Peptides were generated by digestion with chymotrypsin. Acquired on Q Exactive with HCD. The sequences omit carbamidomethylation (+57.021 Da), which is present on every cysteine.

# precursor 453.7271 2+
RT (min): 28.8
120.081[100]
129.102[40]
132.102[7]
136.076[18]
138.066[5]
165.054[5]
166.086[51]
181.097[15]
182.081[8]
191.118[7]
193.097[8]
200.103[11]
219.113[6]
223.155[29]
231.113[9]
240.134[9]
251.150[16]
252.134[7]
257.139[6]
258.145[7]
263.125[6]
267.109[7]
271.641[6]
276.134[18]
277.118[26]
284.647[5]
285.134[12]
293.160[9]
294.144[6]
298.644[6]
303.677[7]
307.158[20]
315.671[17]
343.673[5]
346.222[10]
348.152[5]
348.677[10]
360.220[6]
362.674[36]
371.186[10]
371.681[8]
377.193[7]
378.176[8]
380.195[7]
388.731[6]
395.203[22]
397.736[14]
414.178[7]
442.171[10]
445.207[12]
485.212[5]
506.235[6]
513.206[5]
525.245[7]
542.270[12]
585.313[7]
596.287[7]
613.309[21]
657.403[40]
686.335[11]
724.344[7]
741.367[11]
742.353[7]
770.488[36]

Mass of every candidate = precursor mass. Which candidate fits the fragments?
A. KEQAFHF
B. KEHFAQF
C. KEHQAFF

B, which is KEHFAQF.

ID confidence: 0.99
Assigned peaks: 120.08 -> immonium F | 166.09 -> y1 | 191.12 -> int(FA-CO) | 200.10 -> int(AQ) | 219.11 -> int(FA) | 240.13 -> b2-H2O | 257.14 -> int(HF-CO) | 258.15 -> b2 | 263.13 -> b4-NH3²⁺ | 267.11 -> int(EH) | 271.64 -> b4²⁺ | 276.13 -> y2-H2O | 277.12 -> y2-NH3 | 285.13 -> int(HF) | 294.14 -> y2 | 298.64 -> b5-NH3²⁺ | 307.16 -> b5²⁺ | 348.15 -> y3-NH3 | 362.67 -> b6-NH3²⁺ | 371.19 -> b6²⁺ | 377.19 -> b3-H2O | 378.18 -> b3-NH3 | 395.20 -> b3 | 414.18 -> int(EHF) | 485.21 -> int(EHFA) | 525.25 -> b4-NH3 | 542.27 -> b4 | 585.31 -> a5 | 596.29 -> b5-NH3 | 613.31 -> b5 | 724.34 -> b6-NH3 | 741.37 -> b6